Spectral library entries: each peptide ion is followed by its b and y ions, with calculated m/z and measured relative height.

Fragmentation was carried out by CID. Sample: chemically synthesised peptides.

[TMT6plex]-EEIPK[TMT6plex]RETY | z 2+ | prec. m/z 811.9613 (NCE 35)
283.129 1 y2
359.213 36 b1
412.171 1 y3
488.255 100 b2
511.795 17 y6^2+
528.329 6 b5^2+
568.273 81 y4
601.339 55 b3
606.379 35 b6^2+
632.859 88 y8^2+
670.901 71 b7^2+
698.392 12 b4
721.424 54 b8^2+
925.530 5 y5
1022.583 100 y6
1055.650 7 b5
1135.667 57 y7
1264.710 23 y8

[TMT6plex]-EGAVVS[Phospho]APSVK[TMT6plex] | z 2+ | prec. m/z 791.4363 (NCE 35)
359.213 17 b1
376.276 48 y1
416.234 9 b2
449.236 2 y6^2+
475.344 9 y2
487.271 25 b3
498.770 3 y7^2+
562.376 4 y3
586.340 54 b4
612.334 2 y10^2+
659.429 92 y4
685.408 61 b5
730.466 100 y5
852.407 2 b6
897.464 21 y6
923.444 6 b7
996.533 15 y7
1095.601 5 y8
1107.528 2 b9
1166.638 2 y9
1206.597 16 b10
1223.660 11 y10

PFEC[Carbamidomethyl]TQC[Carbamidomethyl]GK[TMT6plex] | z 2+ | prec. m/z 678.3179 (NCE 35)
245.128 23 b2
361.197 27 y4^2+
374.171 15 b3
376.276 100 y1
411.721 1 y5^2+
433.297 31 y2
491.736 68 y6^2+
534.202 13 b4
556.257 8 y7^2+
593.328 49 y3
629.792 26 y8^2+
635.249 17 b5
721.386 25 y4
763.308 19 b6
822.434 22 y5
923.339 5 b7
980.360 29 b8
982.465 24 y6
1111.507 10 y7
1258.576 3 y8

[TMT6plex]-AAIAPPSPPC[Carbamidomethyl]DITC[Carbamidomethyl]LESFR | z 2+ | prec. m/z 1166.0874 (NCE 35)
372.244 17 b2
409.219 2 y3
485.328 40 b3
538.262 2 y4
556.366 69 b4
653.418 4 b5
699.313 2 y11^2+
747.839 16 y12^2+
791.355 2 y13^2+
811.377 2 y6
837.503 12 b7
839.882 2 y14^2+
888.408 63 y15^2+
912.424 5 y7
923.927 2 y16^2+
1025.508 24 y8
1140.535 2 y9
1300.566 2 y10
1306.666 8 b11
1397.619 5 y11
1419.750 1 b12
1494.672 34 y12
1581.704 14 y13
1678.756 15 y14
1680.829 1 b14
1775.809 100 y15
1846.846 20 y16
1922.955 2 b16
1959.930 4 y17

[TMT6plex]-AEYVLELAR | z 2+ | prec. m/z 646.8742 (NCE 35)
244.645 1 y4^2+
246.156 3 y2
301.207 17 b1
359.240 39 y3
430.250 30 b2
432.253 2 y7^2+
488.283 9 y4
496.774 2 y8^2+
593.313 30 b3
601.367 17 y5
692.382 55 b4
700.435 11 y6
805.466 39 b5
863.499 44 y7
934.508 100 b6
992.541 30 y8
1047.592 32 b7
1118.630 26 b8

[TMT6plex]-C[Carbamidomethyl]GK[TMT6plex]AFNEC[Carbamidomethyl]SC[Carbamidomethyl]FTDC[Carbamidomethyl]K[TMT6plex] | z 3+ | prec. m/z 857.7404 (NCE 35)
376.276 11 y1
376.694 3 y4^2+
390.201 4 b1
402.744 5 b3^2+
438.262 5 b4^2+
447.222 2 b2
511.797 6 b5^2+
530.244 2 y6^2+
536.306 67 y2
568.818 25 b6^2+
633.339 36 b7^2+
651.333 20 y3
653.775 2 y8^2+
713.355 31 b8^2+
718.296 2 y9^2+
752.381 31 y4
756.871 18 b9^2+
775.318 5 y10^2+
804.480 11 b3
836.886 29 b10^2+
848.852 12 y11^2+
875.517 5 b4
899.449 21 y5
910.420 21 b11^2+
960.944 15 b12^2+
1018.457 100 b13^2+
1022.586 5 b5
1059.480 11 y6
1063.000 1 y13^2+
1091.510 14 y14^2+
1098.473 6 b14^2+
1136.629 5 b6
1146.512 18 y7
1265.671 6 b7
1306.543 10 y8
1425.702 1 b8
1435.585 4 y9
1512.734 2 b9
1549.628 2 y10
1696.697 2 y11
1767.734 1 y12

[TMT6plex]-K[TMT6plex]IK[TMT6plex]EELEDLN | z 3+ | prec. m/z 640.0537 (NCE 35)
529.389 18 b3^2+
593.910 36 b4^2+
658.431 36 b5^2+
714.973 27 b6^2+
779.495 45 b7^2+
837.008 100 b8^2+
893.550 82 b9^2+

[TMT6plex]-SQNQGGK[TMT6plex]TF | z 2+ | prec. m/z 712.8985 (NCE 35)
267.134 1 y2
317.202 21 b1
433.750 1 y6^2+
445.261 28 b2
490.772 2 y7^2+
554.801 1 y8^2+
559.304 38 b3
579.835 96 b7^2+
624.392 15 y3
630.359 100 b8^2+
681.413 49 y4
687.362 50 b4
738.435 73 y5
744.384 15 b5
801.405 16 b6
866.493 29 y6
980.536 46 y7
1108.595 21 y8
1158.663 1 b7